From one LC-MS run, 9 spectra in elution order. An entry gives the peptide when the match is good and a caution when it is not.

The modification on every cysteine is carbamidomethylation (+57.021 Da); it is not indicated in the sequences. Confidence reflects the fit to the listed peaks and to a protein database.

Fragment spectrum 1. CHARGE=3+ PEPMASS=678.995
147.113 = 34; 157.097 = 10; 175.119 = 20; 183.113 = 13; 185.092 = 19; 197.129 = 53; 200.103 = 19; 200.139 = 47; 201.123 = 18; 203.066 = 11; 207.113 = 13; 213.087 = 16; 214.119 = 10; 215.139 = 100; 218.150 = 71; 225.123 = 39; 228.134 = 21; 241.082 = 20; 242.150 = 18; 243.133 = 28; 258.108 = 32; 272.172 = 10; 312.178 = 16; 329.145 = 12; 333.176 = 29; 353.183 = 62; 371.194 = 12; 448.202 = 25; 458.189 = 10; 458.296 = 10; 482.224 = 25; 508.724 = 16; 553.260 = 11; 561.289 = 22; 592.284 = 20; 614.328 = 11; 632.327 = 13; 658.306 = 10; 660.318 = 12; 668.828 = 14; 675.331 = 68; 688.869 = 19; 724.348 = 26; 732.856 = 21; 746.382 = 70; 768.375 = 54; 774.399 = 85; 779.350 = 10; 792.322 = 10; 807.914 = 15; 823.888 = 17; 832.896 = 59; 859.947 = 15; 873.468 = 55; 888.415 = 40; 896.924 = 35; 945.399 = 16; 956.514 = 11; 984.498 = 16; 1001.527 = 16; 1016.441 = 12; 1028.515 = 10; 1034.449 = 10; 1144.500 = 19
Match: not identified

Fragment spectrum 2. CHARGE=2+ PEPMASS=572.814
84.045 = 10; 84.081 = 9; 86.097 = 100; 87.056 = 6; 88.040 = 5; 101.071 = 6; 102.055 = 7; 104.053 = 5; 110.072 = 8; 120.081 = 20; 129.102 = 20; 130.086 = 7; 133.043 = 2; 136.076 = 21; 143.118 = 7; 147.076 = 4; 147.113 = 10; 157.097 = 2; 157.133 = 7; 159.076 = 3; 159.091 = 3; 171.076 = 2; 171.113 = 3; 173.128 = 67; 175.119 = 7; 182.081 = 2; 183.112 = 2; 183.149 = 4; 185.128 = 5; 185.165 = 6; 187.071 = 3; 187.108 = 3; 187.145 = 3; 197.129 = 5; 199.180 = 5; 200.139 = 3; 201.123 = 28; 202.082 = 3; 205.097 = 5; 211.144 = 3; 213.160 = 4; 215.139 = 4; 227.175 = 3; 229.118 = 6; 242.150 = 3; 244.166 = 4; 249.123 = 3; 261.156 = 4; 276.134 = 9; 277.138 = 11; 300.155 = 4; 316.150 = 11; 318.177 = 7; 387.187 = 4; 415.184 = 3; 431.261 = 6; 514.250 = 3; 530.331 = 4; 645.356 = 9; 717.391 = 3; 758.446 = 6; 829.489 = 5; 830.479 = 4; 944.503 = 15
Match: SLDAIDVLGNK
Conf.: high
Alternatives: none
Source protein: Kinase, NEK (GL50803_0015035, A0A644F408)
Position in protein: 460-470
Taxon: Giardia intestinalis
Specificity: one end was not made by the enzyme
Order not shown by the fragments: S1-L2
Identified fragments: 84.081 is immonium K-NH3 | 86.097 is immonium L/I | 87.056 is immonium N | 88.040 is immonium D | 129.102 is y1-H2O | 130.086 is y1-NH3 | 143.118 is LG-CO internal | 147.113 is y1 | 157.133 is AI-CO internal | 159.076 is DA-CO internal | 171.113 is LG internal | 173.128 is a2 | 183.112 is b2-H2O | 185.128 is AI internal | 185.165 is VL-CO internal | 187.071 is DA internal | 201.123 is b2 | 213.160 is VL internal | 229.118 is LD internal | 261.156 is y2 | 300.155 is LDA internal | 316.150 is b3 | 318.177 is y3 | 387.187 is b4 | 415.184 is DAID internal | 431.261 is y4 | 530.331 is y5 | 645.356 is y6 | 758.446 is y7 | 944.503 is y9

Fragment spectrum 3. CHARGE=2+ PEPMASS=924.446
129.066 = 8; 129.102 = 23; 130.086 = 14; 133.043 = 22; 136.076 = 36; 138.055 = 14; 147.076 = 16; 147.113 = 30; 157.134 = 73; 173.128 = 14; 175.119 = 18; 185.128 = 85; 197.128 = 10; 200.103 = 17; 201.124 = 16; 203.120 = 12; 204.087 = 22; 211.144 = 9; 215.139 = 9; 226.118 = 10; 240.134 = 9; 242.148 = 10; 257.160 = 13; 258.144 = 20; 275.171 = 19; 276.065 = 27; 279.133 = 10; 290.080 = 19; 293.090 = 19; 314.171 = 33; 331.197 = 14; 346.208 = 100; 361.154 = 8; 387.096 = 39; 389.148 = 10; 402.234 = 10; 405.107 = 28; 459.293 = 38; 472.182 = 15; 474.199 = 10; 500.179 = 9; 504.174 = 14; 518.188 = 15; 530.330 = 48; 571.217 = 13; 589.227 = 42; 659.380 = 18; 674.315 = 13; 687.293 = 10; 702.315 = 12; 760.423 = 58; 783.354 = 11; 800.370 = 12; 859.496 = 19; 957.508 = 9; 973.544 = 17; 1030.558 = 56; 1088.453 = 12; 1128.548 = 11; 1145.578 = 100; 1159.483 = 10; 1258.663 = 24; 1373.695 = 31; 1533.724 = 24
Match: ALECDIDGNVTEAIAQK isolated at M+1
Conf.: high
Alternatives: none
Source protein: Ankyrin repeat protein 1 (GL50803_0014745, A8BY44)
Position in protein: 346-362
Taxon: Giardia intestinalis
Order not shown by the fragments: A1-L2
Identified fragments: 129.102 is y1-H2O | 130.086 is y1-NH3 | 133.043 is immonium C(cam) | 147.113 is y1 | 157.134 is a2 | 173.128 is VT-CO internal | 185.128 is b2 | 200.103 is AQ internal | 201.124 is VT internal | 257.160 is y2-H2O | 258.144 is y2-NH3 | 275.171 is y2 | 276.065 is CD internal | 290.080 is EC internal | 314.171 is b3 | 346.208 is y3 | 387.096 is ECD-H2O internal | 389.148 is CDI internal | 405.107 is ECD internal | 459.293 is y4 | 474.199 is b4 | 504.174 is CDID internal | 518.188 is LECD internal | 530.330 is y5 | 571.217 is b5-H2O | 589.227 is b5 | 659.380 is y6 | 674.315 is a6 | 702.315 is b6 | 760.423 is y7 | 859.496 is y8 | 973.544 is y9 | 1030.558 is y10 | 1128.548 is y11-NH3 | 1145.578 is y11 | 1258.663 is y12 | 1373.695 is y13 | 1533.724 is y14

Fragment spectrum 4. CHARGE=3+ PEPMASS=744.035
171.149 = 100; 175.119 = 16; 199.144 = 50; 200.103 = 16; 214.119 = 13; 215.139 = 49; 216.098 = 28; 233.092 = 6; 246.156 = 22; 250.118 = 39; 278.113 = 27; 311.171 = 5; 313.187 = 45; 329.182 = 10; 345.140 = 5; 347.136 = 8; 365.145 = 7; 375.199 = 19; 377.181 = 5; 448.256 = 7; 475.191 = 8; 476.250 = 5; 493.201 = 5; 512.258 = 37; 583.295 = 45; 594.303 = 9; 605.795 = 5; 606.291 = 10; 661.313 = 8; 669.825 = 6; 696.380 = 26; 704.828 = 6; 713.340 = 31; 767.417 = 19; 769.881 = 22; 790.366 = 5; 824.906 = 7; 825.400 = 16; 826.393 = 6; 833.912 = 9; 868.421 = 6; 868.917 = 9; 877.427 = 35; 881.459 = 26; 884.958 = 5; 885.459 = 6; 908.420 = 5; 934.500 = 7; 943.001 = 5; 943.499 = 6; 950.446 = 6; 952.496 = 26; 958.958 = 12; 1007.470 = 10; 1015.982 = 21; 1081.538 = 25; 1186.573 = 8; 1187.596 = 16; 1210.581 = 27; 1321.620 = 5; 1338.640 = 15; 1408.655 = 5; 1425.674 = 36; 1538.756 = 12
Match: VVNYSQLSQEEANALAHEAR isolated at M+1
Conf.: high
Alternatives: none
Source protein: Kinase, NEK (GL50803_0011390, A8BH18)
Position in protein: 40-59
Taxon: Giardia intestinalis
Order not shown by the fragments: none
Identified fragments: 171.149 is a2 | 175.119 is y1 | 199.144 is b2 | 214.119 is VN internal | 216.098 is SQ internal | 246.156 is y2 | 250.118 is NY-CO internal | 278.113 is NY internal | 311.171 is SQL-H2O internal | 313.187 is b3 | 329.182 is SQL internal | 345.140 is SQE internal | 347.136 is NYS-H2O internal | 365.145 is NYS internal | 375.199 is y3 | 377.181 is VNY internal | 448.256 is a4 | 476.250 is b4 | 493.201 is NYSQ internal | 512.258 is y4 | 583.295 is y5 | 605.795 is y11²⁺ | 606.291 is y11²⁺ iso1 | 661.313 is y12-NH3²⁺ | 669.825 is y12²⁺ | 696.380 is y6 | 704.828 is y13-NH3²⁺ | 713.340 is y13²⁺ | 767.417 is y7 | 769.881 is y14²⁺ | 824.906 is y15-H2O²⁺ | 825.400 is y15-NH3²⁺ | 833.912 is y15²⁺ | 868.421 is y16-H2O²⁺ | 868.917 is y16-NH3²⁺ | 877.427 is y16²⁺ | 881.459 is y8 | 950.446 is y17-NH3²⁺ | 952.496 is y9 | 958.958 is y17²⁺ | 1007.470 is y18-NH3²⁺ | 1015.982 is y18²⁺ | 1081.538 is y10 | 1210.581 is y11 | 1321.620 is y12-NH3 | 1338.640 is y12 | 1408.655 is y13-NH3 | 1425.674 is y13 | 1538.756 is y14

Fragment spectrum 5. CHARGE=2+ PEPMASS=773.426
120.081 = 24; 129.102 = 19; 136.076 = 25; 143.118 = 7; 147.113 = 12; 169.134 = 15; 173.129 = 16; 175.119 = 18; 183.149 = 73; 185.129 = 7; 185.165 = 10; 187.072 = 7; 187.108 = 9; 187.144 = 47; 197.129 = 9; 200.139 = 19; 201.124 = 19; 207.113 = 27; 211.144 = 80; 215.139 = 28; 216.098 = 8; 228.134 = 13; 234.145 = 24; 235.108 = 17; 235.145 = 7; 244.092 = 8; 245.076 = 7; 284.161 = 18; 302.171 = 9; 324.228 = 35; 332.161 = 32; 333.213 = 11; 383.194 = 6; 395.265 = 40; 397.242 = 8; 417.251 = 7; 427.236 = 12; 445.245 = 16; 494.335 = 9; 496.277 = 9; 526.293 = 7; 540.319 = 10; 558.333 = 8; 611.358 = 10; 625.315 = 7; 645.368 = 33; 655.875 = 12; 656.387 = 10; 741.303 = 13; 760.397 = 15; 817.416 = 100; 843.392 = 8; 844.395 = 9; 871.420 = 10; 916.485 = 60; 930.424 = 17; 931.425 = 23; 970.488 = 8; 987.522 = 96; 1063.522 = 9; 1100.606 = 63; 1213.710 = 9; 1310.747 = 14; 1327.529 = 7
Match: SFPIIAVGDSQGVVR isolated at M+1
Conf.: high
Alternatives: none
Source protein: Dynein intermediate chain (GL50803_0033218, A8BM39)
Position in protein: 682-696
Taxon: Giardia intestinalis
Order not shown by the fragments: S1-F2, Q11-V14
Identified fragments: 120.081 is immonium F | 175.119 is y1 | 183.149 is PI-CO internal | 185.129 is IA internal | 207.113 is a2 | 211.144 is PI internal | 216.098 is SQ internal | 228.134 is AVG internal | 235.108 is b2 | 324.228 is PII internal | 332.161 is b3 | 395.265 is PIIA internal | 417.251 is a4 | 427.236 is b4-H2O | 445.245 is b4 | 494.335 is PIIAV internal | 540.319 is b5-H2O | 558.333 is b5 | 611.358 is b6-H2O | 645.368 is y6 | 655.875 is y13²⁺ | 760.397 is y7 | 817.416 is y8 | 916.485 is y9 | 970.488 is y10-NH3 | 987.522 is b10 | 1100.606 is y11 | 1310.747 is y13

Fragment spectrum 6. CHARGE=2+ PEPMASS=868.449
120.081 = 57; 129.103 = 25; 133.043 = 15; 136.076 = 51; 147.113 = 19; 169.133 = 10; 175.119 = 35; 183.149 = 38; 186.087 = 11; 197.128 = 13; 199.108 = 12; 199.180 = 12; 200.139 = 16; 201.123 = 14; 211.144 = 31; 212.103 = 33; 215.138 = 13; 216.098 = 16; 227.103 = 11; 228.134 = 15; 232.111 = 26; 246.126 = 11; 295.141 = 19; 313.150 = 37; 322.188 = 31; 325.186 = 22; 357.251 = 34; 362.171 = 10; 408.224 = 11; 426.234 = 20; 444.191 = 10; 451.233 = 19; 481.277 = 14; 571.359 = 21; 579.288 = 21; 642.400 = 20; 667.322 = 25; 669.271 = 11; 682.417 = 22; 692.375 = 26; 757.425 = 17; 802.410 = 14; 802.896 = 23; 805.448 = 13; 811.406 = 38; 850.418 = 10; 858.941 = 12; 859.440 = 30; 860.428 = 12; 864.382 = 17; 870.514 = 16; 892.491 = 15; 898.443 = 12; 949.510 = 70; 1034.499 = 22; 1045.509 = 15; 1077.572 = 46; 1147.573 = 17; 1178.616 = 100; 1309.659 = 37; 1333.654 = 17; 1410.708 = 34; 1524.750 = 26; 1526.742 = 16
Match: LPNTMTQGSILQEFR isolated at M+1
Conf.: high
Alternatives: none
Source protein: phenylalanine--tRNA ligase (GL50803_0016760, A8BZ27)
Position in protein: 396-410
Taxon: Giardia intestinalis
Order not shown by the fragments: S9-I10
Identified fragments: 120.081 is immonium F | 175.119 is y1 | 183.149 is a2 | 186.087 is QG internal | 201.123 is SI internal | 211.144 is b2 | 212.103 is PN internal | 216.098 is NT internal | 295.141 is PNT-H2O internal | 313.150 is PNT internal | 322.188 is y2 | 325.186 is b3 | 408.224 is b4-H2O | 426.234 is b4 | 444.191 is PNTM internal | 451.233 is y3 | 579.288 is y4 | 692.375 is y5 | 802.896 is y14-NH3²⁺ | 811.406 is y14²⁺ | 858.941 is prec-H2O²⁺ | 859.440 is prec-NH3²⁺ | 892.491 is y7 | 949.510 is y8 | 1077.572 is y9 | 1178.616 is y10 | 1309.659 is y11 | 1410.708 is y12 | 1524.750 is y13

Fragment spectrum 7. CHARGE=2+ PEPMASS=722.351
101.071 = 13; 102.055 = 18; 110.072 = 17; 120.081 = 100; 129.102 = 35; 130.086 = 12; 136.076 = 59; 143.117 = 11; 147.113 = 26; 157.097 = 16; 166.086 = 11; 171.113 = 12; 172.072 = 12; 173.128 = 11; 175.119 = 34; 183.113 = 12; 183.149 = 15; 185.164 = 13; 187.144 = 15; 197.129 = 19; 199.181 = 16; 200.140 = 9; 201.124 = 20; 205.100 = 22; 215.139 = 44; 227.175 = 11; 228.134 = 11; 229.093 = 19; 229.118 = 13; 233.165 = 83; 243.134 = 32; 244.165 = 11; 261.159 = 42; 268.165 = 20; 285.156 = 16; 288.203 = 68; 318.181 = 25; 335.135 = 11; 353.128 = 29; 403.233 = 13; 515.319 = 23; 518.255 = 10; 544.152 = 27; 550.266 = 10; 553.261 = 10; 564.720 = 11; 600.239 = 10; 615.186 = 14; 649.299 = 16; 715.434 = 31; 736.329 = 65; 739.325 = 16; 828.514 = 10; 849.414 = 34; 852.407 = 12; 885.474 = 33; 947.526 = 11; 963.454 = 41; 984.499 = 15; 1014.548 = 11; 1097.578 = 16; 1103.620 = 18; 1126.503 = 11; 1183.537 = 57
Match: LFGYNLSMDDLR
Conf.: high
Alternatives: none
Source protein: Transketolase (GL50803_009704, A8BVD3)
Position in protein: 79-90
Taxon: Giardia intestinalis
Specificity: one end was not made by the enzyme
Order not shown by the fragments: L1-F2
Identified fragments: 120.081 is immonium F | 136.076 is immonium Y | 173.128 is LS-CO internal | 175.119 is y1 | 183.113 is LS-H2O internal | 200.140 is NL-CO internal | 201.124 is LS internal | 228.134 is NL internal | 229.118 is DL internal | 233.165 is a2 | 261.159 is b2 | 288.203 is y2 | 318.181 is b3 | 335.135 is GYN internal | 403.233 is y3 | 518.255 is y4 | 649.299 is y5 | 736.329 is y6 | 849.414 is y7 | 963.454 is y8 | 1126.503 is y9 | 1183.537 is y10

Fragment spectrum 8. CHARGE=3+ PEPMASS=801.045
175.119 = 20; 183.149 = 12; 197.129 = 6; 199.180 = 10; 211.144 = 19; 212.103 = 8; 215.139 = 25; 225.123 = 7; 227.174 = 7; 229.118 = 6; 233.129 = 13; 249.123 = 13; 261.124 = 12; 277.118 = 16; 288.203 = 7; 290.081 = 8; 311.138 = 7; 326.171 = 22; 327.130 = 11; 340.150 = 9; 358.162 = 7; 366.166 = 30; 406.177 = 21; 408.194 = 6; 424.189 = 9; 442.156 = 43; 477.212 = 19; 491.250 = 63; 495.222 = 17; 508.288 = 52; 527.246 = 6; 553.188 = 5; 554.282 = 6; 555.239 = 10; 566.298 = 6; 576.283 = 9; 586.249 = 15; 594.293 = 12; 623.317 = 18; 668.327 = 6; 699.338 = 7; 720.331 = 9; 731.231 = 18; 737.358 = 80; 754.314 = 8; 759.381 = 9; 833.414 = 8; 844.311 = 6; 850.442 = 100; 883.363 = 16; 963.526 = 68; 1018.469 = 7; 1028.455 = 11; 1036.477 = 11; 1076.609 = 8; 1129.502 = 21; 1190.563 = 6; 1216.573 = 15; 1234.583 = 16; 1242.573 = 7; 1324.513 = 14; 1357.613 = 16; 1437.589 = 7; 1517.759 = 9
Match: EFFAVCEPNDDIILNDGYIR isolated at M+1
Conf.: high
Alternatives: none
Source protein: Pyruvate kinase (GL50803_0017143, A8B498)
Position in protein: 148-167
Taxon: Giardia intestinalis
Order not shown by the fragments: E1-F2, P8-D11, G17-Y18
Identified fragments: 175.119 is y1 | 199.180 is II-CO internal | 212.103 is PN internal | 227.174 is II internal | 229.118 is DI internal | 249.123 is a2 | 277.118 is b2 | 288.203 is y2 | 290.081 is CE internal | 327.130 is PND internal | 406.177 is b3-H2O | 424.189 is b3 | 442.156 is PNDD internal | 477.212 is b4-H2O | 495.222 is b4 | 508.288 is y4 | 555.239 is PNDDI internal | 566.298 is a5 | 576.283 is b5-H2O | 594.293 is b5 | 623.317 is y5 | 668.327 is PNDDII internal | 720.331 is y6-NH3 | 737.358 is y6 | 754.314 is b6 | 759.381 is y13²⁺ | 833.414 is y7-NH3 | 850.442 is y7 | 883.363 is b7 | 963.526 is y8 | 1076.609 is y9 | 1324.513 is b11 | 1437.589 is b12 | 1517.759 is y13

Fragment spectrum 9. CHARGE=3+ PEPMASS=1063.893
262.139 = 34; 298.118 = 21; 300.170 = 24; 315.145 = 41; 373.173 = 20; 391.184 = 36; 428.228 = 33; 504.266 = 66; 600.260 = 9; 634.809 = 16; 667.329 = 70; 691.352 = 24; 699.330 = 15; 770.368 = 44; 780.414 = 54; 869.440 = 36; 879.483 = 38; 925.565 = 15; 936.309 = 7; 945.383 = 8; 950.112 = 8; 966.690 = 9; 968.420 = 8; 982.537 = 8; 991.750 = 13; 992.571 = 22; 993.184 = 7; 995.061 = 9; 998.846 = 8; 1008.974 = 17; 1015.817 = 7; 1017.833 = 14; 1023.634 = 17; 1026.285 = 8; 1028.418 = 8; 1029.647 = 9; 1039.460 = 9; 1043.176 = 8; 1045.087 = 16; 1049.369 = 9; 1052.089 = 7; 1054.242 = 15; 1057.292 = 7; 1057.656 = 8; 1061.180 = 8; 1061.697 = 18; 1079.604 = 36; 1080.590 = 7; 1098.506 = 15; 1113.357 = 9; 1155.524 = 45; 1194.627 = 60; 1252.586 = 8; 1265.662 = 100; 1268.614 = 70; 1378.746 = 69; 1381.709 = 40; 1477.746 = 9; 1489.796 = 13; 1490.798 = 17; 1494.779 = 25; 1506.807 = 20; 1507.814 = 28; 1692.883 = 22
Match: AVVGDEQAVNDGLILWQIADSLVLYLEDK isolated at M+3
Conf.: high
Alternatives: none
Source protein: Farnesyl diphosphate synthase (GL50803_006633, A8B433)
Position in protein: 137-165
Taxon: Giardia intestinalis
Order not shown by the fragments: A1-Q7, N10-D11, D28-K29
Identified fragments: 262.139 is y2 | 300.170 is LW internal | 315.145 is WQ internal | 373.173 is y3-H2O | 391.184 is y3 | 428.228 is LWQ internal | 504.266 is y4 | 667.329 is y5 | 699.330 is b7 | 770.368 is b8 | 780.414 is y6 | 869.440 is b9 | 879.483 is y7 | 992.571 is y8 | 1045.087 is y18²⁺ | 1079.604 is y9 | 1098.506 is b11 | 1155.524 is b12 | 1194.627 is y10 | 1265.662 is y11 | 1268.614 is b13 | 1378.746 is y12 | 1477.746 is b15-NH3 | 1494.779 is b15 | 1506.807 is y13 | 1507.814 is y13 iso1 | 1692.883 is y14

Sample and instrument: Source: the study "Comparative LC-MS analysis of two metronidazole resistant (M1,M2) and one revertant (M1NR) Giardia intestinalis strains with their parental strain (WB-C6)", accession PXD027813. Sample organism: Giardia lamblia ATCC 50803. Proteomic comparison of two UV-mutagenesis-derived, in vitro selected metronidazole-resistant Giardia intestinalis lines (M1, M2) and a spontaneous sensitive revertant (M1NR) with their parental line WB-C6, to find changes underlying metronidazole resistance. Four replicates per line were grown without metronidazole; M1 was also grown with 20 µM metronidazole. The sample: material: trophozoite cells; medium: TYI-S-33; strain: WB-C6; genotype: parental, metronidazole sensitive. Peptides were generated by digestion with trypsin. Recorded with HCD fragmentation (instrument: Q Exactive Plus).